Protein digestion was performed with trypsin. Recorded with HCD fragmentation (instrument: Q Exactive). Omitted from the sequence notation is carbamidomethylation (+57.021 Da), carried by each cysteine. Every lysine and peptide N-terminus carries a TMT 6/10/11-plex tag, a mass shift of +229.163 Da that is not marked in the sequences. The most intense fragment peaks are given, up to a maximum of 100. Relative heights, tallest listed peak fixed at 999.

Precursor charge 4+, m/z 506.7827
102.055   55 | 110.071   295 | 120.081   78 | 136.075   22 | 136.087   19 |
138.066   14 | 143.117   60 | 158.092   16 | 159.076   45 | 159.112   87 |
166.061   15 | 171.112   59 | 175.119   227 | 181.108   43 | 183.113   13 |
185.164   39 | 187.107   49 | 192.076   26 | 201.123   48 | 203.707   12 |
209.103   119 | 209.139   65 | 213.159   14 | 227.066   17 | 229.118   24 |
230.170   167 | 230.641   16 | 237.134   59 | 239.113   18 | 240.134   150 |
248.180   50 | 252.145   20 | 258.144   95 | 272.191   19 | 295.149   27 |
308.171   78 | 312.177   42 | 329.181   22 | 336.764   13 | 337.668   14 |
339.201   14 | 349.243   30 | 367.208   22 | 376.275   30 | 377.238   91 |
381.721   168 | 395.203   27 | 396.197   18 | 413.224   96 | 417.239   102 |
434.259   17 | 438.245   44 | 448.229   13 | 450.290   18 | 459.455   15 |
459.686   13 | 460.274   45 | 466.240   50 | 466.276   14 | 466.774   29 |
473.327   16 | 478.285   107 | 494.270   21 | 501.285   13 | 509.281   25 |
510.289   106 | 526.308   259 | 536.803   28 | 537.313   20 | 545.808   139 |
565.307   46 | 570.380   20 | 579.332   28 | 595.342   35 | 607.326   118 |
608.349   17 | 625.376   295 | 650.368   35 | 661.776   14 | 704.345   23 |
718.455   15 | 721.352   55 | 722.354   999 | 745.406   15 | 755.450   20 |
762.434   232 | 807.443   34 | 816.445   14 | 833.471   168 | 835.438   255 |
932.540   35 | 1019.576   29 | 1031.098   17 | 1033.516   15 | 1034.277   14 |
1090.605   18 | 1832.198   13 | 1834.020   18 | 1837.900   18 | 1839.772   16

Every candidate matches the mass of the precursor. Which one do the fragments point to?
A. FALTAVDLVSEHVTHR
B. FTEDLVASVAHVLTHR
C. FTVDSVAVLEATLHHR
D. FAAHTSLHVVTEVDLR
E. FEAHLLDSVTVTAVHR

Answer: B
Totals of matched b and y ions: 4 for A, 21 for B, 4 for C, 2 for D and 4 for E.

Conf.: 99%
Fragment annotation:
* 102.055 = imm E
* 110.071 = imm H
* 120.081 = imm F
* 143.117 = internal-VA-CO
* 158.092 = y1-NH3
* 159.076 = internal-AS
* 159.112 = internal-SV-CO
* 171.112 = internal-VA
* 175.119 = y1
* 181.108 = internal-AH-CO
* 185.164 = internal-LV-CO
* 187.107 = internal-SV
* 201.123 = internal-DL-CO
* 209.103 = internal-AH
* 209.139 = internal-HV-CO
* 213.159 = internal-LV
* 229.118 = internal-DL
* 230.170 = cleaved tag
* 237.134 = internal-HV
* 239.113 = internal-TH
* 240.134 = internal-VAS-H2O
* 258.144 = internal-VAS
* 295.149 = y2-NH3
* 308.171 = internal-VAH
* 312.177 = y2
* 329.181 = internal-ASVA
* 349.243 = a1
* 377.238 = b1
* 381.721 = y6^2
* 395.203 = internal-SVAH
* 396.197 = y3-NH3
* 413.224 = y3
* 417.239 = y7^2
* 450.290 = a2
* 460.274 = b2-H2O
* 466.774 = y8^2
* 478.285 = b2
* 501.285 = y9-H2O^2
* 509.281 = y4-NH3
* 510.289 = y9^2
* 526.308 = y4
* 536.803 = y10-H2O^2
* 545.808 = y10^2
* 579.332 = a3
* 595.342 = y11^2
* 607.326 = b3
* 608.349 = y5-NH3
* 625.376 = y5
* 704.345 = b4-H2O
* 722.354 = b4
* 745.406 = y6-NH3
* 762.434 = y6
* 807.443 = a5
* 816.445 = y7-NH3
* 833.471 = y7
* 835.438 = b5
* 932.540 = y8
* 1019.576 = y9
* 1090.605 = y10